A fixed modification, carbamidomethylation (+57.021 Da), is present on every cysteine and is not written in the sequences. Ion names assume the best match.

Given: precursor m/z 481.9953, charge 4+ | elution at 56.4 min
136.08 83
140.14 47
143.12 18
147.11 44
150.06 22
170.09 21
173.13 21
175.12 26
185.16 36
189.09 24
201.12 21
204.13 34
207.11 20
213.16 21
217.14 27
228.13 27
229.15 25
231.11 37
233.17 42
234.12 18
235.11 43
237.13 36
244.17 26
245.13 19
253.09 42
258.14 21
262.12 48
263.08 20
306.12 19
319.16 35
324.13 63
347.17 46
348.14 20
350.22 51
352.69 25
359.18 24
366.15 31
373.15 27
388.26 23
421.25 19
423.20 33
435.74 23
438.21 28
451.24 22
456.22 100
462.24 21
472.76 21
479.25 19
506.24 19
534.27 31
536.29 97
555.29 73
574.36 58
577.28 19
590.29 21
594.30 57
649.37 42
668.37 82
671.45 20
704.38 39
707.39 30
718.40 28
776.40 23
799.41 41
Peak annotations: 147.11 [y1 +K], 204.13 [y2 +G], 319.16 [y3 +D], 456.22 [y4 +H], 555.29 [y5 +V], 668.37 [y6 +L], 799.41 [y7 +M], 213.16 [b2 +LV], 350.22 [b3 +H], 421.25 [b4 +A], 536.29 [b5 +D], 649.37 [b6 +L], 438.21 [y4-H2O], 185.16 [a2], 324.13 [int. HAD], 359.18 [int. NML], 423.20 [int. VHAD], 506.24 [int. FNML]
Suggested sequence: LVHADLSEFNMLVHDGK (0.99)
Modified residues: none; Formula: C85H133N23O26S; Theoretical neutral mass: 1923.9513 Da; Error: +0.4 ppm; Neutral mass: 1923.952 Da

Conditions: Peptides were produced with trypsin as the protease. Fragmentation type: HCD.